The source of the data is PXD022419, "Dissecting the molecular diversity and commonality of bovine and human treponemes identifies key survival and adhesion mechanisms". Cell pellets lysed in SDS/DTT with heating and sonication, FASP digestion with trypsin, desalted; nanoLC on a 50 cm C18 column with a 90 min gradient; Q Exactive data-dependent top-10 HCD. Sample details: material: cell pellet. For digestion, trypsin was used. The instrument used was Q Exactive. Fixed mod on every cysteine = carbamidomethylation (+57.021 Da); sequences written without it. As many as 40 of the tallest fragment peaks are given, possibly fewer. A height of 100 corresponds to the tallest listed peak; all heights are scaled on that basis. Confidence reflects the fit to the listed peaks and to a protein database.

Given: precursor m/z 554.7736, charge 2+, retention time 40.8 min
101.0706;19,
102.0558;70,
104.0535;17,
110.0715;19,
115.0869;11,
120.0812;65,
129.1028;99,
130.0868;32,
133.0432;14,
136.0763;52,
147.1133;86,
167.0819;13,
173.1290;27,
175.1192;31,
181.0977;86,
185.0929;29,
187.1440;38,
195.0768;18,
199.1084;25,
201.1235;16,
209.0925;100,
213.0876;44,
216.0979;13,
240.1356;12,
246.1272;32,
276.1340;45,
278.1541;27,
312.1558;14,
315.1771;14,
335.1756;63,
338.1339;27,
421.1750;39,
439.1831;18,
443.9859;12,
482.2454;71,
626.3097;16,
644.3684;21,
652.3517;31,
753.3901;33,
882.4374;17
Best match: EPETVAFGMK (confidence 0.99)
Mass error: +5.0 ppm; Matched intensity: 62%; Source protein: AAA+ ATPase domain-containing protein (HMPREF9195_02261, A0AA87NSS3); Precursor neutral mass: 1107.533 Da; Residues the ladder does not order: E1-P2, V5-A6
Assigned peaks: 147.1133 y_1 +K; 278.1541 y_2 +M; 335.1756 y_3 +G; 482.2454 y_4 +F; 652.3517 y_6 +VA; 753.3901 y_7 +T; 882.4374 y_8 +E; 129.1028 y_1-18; 130.0868 y_1-17; 209.0925 b_2-18; 338.1339 b_3-18; 439.1831 b_4-18; 102.0558 a_1; 199.1084 a_2; 173.1290 int(TV-28); 201.1235 int(TV); 276.1340 int(AFG); 104.0535 immonium M; 120.0812 immonium F